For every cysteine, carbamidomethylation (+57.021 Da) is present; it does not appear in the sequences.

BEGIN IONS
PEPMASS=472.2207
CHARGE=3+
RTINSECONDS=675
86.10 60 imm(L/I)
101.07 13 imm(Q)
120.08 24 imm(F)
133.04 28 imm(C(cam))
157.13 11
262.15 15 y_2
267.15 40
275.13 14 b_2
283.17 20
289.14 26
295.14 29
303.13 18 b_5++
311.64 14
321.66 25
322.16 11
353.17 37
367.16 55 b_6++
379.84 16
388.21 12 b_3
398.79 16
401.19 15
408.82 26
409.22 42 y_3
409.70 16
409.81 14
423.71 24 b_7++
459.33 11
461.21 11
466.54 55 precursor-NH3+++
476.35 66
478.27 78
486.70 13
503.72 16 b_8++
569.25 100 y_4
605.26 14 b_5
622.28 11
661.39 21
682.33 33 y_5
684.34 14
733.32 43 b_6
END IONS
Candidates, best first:
#1 HHIGCQLCFSR - 0.99
Calculated monoisotopic mass: 1413.6394 Da | Precursor mass error: +0.6 ppm | Share of listed intensity explained: 51% | Bonds covered: 7 of 10 | Observed mass: 1413.640 Da | Specificity: one end was not made by the enzyme | Residues the ladder does not order: G4-C5, S10-R11

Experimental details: Enzyme used for proteolysis: trypsin. The data were collected using CID fragmentation.